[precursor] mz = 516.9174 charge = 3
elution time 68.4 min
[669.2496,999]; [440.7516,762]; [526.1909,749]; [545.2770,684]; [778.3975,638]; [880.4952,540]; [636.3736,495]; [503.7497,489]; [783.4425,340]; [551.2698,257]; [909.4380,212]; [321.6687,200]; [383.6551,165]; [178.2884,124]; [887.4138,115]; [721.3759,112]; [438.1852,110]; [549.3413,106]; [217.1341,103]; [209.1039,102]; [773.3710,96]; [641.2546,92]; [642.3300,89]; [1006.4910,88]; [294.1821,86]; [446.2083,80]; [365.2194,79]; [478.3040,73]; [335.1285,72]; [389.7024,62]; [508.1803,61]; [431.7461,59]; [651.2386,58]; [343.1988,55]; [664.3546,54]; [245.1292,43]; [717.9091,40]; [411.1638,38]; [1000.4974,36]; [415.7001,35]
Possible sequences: {"HASDDE[Methyl]PFSALAFK": "probable, 90%"}
Mods: methylation on E6 | Precursor error: +3.1 ppm | Bond coverage: 10 of 13 | Organism: Escherichia coli | Neutral mass: 1547.730 Da
Matched peaks: 209.1039 b2, 217.1341 int. PF-28, 245.1292 int. PF, 294.1821 y2, 335.1285 b6^2, 343.1988 int. SALA, 365.2194 y3, 383.6551 b7^2, 411.1638 b4, 431.7461 y8-18^2, 440.7516 y8^2, 478.3040 y4, 508.1803 b5-18, 526.1909 b5, 549.3413 y5, 636.3736 y6, 641.2546 a6, 651.2386 b6-18, 669.2496 b6, 783.4425 y7, 880.4952 y8

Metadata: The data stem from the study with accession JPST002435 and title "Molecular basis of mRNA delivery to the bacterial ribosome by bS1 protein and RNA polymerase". The sample was sourced from Escherichia coli. Sample conditions: fraction: peptide SEC fraction 10. The digestion used trypsin. Tandem mass spectra were obtained on Orbitrap Fusion Lumos by means of HCD fragmentation.